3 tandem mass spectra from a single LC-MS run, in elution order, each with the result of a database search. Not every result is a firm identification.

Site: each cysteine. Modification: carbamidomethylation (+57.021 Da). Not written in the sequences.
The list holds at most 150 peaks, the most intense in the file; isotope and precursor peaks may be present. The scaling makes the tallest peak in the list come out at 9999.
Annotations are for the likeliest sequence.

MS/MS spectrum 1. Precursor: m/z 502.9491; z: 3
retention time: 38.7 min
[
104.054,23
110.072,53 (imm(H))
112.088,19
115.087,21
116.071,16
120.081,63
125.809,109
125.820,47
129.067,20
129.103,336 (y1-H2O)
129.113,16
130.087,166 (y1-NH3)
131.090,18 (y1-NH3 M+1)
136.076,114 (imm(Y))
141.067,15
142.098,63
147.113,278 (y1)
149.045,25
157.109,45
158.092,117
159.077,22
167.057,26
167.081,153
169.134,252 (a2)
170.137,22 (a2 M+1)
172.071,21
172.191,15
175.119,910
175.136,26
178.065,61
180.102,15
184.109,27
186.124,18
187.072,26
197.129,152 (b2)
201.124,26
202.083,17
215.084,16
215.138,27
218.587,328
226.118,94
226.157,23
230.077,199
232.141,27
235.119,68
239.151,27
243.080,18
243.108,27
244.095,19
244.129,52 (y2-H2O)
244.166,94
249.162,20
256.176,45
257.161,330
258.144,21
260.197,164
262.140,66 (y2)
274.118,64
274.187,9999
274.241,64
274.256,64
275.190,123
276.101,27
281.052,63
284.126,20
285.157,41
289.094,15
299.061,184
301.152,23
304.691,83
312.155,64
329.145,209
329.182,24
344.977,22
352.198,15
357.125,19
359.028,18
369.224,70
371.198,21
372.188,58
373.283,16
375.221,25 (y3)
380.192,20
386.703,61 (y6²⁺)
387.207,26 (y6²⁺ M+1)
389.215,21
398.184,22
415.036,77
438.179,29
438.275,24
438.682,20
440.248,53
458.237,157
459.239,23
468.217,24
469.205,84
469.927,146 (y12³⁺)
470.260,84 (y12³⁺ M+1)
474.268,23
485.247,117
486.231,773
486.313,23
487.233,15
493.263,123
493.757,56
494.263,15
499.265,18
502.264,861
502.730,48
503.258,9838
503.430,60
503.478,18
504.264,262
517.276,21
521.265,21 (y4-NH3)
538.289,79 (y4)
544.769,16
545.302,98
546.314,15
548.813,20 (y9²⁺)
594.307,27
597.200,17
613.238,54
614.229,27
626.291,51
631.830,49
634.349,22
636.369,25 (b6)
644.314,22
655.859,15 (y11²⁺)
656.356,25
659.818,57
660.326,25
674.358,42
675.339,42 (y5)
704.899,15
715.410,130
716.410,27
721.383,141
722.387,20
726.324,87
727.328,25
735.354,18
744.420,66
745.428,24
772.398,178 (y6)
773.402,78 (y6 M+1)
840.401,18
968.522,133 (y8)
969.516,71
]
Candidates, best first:
1. VPVDKPVPHYIDK	probable, 85%
Taxon: Drosophila melanogaster

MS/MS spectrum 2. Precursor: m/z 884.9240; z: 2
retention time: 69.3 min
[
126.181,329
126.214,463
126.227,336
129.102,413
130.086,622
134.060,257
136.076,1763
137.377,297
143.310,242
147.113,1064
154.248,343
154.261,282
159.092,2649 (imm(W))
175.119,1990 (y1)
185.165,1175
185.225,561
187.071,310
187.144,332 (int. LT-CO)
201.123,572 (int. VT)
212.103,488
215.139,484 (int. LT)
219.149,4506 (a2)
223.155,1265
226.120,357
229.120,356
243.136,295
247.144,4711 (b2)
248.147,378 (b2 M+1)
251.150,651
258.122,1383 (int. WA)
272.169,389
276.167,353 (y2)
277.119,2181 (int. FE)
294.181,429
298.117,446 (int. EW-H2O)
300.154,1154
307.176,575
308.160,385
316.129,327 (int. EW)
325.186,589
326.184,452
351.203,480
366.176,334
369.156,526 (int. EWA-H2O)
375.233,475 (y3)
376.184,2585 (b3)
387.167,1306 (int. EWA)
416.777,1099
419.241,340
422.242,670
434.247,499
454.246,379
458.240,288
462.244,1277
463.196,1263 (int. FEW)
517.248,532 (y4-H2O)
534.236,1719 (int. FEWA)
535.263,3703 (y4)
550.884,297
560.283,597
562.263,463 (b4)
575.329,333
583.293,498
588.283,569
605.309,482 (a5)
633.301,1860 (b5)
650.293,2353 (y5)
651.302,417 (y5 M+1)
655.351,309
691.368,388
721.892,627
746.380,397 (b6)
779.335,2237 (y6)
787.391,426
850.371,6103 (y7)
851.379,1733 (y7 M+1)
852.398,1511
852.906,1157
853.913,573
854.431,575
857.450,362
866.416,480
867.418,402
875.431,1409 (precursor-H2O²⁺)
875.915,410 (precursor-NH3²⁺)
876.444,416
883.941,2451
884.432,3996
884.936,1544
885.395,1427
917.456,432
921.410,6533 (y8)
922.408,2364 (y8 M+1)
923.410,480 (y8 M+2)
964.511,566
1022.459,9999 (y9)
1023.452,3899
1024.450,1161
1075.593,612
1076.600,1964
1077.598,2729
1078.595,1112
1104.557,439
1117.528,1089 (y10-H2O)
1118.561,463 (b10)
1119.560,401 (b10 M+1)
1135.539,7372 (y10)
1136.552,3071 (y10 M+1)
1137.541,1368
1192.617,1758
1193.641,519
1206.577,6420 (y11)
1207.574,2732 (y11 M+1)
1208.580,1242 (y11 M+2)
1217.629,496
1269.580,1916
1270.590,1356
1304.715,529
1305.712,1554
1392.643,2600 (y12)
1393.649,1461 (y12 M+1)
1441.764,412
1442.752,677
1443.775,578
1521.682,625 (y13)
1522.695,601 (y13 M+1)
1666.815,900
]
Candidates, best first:
1. VFEWALTAAEDCVTR selected as M+1	confident, 99%
Taxon: Drosophila melanogaster

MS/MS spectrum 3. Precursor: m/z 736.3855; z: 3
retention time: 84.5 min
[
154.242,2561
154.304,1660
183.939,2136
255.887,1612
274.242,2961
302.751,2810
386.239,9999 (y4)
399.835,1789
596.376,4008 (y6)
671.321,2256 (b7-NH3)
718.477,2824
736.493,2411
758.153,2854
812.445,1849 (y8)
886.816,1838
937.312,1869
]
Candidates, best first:
1. NGFANLALPFMAFSEPLPAAK selected as M+1	possible, 55%

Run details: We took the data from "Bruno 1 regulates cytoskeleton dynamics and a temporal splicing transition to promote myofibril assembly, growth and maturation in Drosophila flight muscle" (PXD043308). Organism of origin: Drosophila melanogaster. Experimental condition: material: flight muscle. The enzyme used for digestion was trypsin. Note that the data were acquired on Q Exactive HF with HCD fragmentation.